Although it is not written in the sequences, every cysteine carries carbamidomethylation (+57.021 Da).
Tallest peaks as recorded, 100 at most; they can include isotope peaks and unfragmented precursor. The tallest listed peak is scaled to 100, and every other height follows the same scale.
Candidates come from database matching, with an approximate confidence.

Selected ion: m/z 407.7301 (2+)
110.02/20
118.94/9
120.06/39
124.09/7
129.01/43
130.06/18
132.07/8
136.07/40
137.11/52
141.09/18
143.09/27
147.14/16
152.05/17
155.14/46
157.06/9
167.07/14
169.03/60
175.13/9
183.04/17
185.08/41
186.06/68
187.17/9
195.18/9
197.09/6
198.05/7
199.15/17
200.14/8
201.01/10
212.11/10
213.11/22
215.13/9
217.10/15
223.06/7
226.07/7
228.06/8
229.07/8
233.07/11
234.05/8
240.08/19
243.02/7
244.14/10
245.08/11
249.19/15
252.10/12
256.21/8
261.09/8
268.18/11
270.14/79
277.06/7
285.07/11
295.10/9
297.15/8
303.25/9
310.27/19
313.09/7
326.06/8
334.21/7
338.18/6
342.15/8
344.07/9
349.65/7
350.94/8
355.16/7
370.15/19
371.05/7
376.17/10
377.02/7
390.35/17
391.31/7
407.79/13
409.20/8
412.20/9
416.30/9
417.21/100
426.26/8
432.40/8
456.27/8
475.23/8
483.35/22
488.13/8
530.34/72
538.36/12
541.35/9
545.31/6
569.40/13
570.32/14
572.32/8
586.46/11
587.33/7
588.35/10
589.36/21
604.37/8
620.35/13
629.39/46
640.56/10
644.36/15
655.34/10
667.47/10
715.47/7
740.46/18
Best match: GQVLFDK(+8) (confidence 0.99)
Formula: C31[13C]6H59N7[15N]2O11
Monoisotopic mass: 813.4476 Da
Precursor error: -2.4 ppm
Share of listed intensity explained: 37%
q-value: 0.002
Stretches of unproven order: G1-Q2
Annotation:
- imm. F, 120.06
- y1-H2O, 137.11
- y1, 155.14
- b2-NH3, 169.03
- b2, 186.06
- y2-H2O, 252.10
- b3-NH3, 268.18
- y2, 270.14
- b3, 285.07
- y3, 417.21
- y4, 530.34
- b5, 545.31
- y5, 629.39

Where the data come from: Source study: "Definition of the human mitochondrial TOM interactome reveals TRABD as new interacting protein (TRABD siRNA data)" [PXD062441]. The sample was prepared from Homo sapiens. The sample: strain: HEK293 Flp-In T-REx; material: whole cell lysate; medium: SILAC DMEM high glucose with 10% dialyzed FBS; time: 72 h after siRNA transfection; silac mix: TRABD siRNA versus non-targeting siRNA. The protease here was trypsin. Run on Orbitrap Ascend, fragmented with HCD. Fragment tolerance: 0.5 m/z.